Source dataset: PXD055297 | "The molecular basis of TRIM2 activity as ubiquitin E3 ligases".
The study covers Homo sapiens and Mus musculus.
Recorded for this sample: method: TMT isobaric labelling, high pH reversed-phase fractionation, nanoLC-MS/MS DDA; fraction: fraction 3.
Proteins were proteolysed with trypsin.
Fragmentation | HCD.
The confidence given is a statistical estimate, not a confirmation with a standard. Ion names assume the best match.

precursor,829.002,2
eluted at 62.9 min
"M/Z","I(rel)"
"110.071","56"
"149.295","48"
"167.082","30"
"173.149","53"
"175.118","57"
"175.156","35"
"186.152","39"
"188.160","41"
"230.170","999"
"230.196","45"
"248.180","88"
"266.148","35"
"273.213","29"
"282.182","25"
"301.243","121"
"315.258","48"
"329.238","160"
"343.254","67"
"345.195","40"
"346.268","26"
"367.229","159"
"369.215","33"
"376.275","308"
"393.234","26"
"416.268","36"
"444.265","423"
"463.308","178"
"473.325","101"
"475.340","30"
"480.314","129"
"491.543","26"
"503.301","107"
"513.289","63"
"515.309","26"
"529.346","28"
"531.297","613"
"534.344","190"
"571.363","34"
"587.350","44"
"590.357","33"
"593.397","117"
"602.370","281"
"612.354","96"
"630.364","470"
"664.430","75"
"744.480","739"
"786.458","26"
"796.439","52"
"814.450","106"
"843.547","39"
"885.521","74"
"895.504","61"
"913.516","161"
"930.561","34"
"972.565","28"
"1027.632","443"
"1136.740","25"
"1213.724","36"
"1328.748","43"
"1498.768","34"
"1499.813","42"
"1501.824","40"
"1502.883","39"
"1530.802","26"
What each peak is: y1 376.275; y2 463.308; y3 534.344; y5 744.480; y6 843.547; y8 1027.632; y10 1213.724; y11 1328.748; b1 329.238; b2 444.265; b3 531.297; b4 630.364; b6 814.450; b7 913.516; b3-H2O 513.289; b4-H2O 612.354; b6-H2O 796.439; b7-H2O 895.504; a1 301.243; a2 416.268; a3 503.301; a4 602.370; a6 786.458; a7 885.521; internal-PLA 282.182; internal-PLAS 369.215; whole tag 230.170
Likeliest peptide: [+229.1629]-VDSVPSVPLASK[+229.1629]
ID confidence: firm
Formula: C69[13C]8H131N15[15N]2O22
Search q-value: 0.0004
From protein: Probable JmjC domain-containing histone demethylation protein 2C (Jmjd1c, Q69ZK6)
Organism: Mus musculus
Residues the ladder does not order: P5-S6, P8-L9